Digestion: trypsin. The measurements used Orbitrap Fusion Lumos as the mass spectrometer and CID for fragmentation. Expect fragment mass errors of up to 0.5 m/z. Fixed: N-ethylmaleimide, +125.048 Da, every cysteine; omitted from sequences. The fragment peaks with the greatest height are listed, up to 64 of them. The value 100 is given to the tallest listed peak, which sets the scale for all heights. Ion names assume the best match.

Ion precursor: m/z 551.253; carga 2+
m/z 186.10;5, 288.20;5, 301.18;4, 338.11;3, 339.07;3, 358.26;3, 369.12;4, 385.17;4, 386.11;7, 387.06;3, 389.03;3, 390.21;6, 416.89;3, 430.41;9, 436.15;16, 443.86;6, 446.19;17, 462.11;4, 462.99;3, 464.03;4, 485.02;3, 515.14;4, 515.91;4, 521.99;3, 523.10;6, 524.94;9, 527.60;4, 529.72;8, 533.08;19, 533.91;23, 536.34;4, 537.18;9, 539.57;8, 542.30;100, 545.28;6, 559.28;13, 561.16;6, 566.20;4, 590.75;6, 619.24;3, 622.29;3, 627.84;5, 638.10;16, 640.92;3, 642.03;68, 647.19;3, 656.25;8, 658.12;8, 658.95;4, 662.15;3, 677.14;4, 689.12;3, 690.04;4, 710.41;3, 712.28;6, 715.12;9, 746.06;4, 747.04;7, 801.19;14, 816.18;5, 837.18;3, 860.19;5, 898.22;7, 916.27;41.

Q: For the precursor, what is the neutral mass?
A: Using (m/z − 1.00728) × 2, the mass is 1100.491 Da.

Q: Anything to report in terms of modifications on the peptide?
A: No.

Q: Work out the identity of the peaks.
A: 390.21: y3, 436.15: a4, 464.03: b4, 537.18: y4, 542.30: p-H2O(2+), 638.10: y5, 712.28: b6, 801.19: y6, 898.22: b7, 916.27: y7

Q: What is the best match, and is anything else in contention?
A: GQDYTFWGK
Estimated confidence: high, 99%
Runners-up: none close